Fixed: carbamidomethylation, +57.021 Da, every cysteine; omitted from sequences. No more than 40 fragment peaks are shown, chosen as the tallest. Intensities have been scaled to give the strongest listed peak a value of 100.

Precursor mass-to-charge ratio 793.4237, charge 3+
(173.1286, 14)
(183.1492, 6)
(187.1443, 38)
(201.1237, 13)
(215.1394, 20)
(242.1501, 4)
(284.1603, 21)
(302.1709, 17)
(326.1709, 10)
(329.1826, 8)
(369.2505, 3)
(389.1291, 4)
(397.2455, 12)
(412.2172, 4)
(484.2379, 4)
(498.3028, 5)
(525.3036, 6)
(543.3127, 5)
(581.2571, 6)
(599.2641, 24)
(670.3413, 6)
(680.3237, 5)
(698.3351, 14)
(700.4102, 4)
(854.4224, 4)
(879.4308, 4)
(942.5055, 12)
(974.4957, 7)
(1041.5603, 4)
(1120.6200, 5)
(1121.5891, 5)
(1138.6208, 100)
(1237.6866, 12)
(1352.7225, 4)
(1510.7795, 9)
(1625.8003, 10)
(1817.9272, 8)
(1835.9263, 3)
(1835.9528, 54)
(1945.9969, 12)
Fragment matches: 498.3028 [y4], 942.5055 [y8], 1041.5603 [y9 +V], 1138.6208 [y10 +P], 1237.6866 [y11 +V], 1352.7225 [y12 +D], 1510.7795 [y14 +GT], 1625.8003 [y15 +D], 1835.9528 [y17 +PL], 215.1394 [b2 +TL], 302.1709 [b3 +S], 543.3127 [b5 +LQ], 1120.6200 [y10-H2O], 1121.5891 [y10-NH3], 1817.9272 [y17-H2O], 1945.9969 [y18-H2O], 284.1603 [b3-H2O], 397.2455 [b4-H2O], 525.3036 [b5-H2O], 187.1443 [a2], 173.1286 [LS-CO internal], 201.1237 [LS internal], 242.1501 [LQ internal], 326.1709 [PLD internal], 329.1826 [SLQ internal], 389.1291 [DGTD internal], 484.2379 [PLDGT internal], 599.2641 [PLDGTD internal]
Best match: TLSLQPLDGTDVPVNQTTHTLK
Conf.: secure
Modified residues: none
Elemental formula: C103H172N28O36
Theoretical neutral mass: 2377.2489 Da
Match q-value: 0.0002
Observed mass: 2377.249 Da
Order taken from the database: T1-L2, L4-Q5, P6-L7, G9-T10, N15-T18, H19-K22

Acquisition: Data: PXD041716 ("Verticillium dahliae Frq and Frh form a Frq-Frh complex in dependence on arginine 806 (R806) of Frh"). Sample species: Verticillium dahliae JR2. Sample details: strain: JR2; material: mycelium; medium: simulated xylem medium; time: 2 days; extract: GFP pull-down eluate. The proteins were cleaved with trypsin. Mass spectrometer used: Q Exactive HF. Charge deconvolution was applied to those fragments whose charge was readable.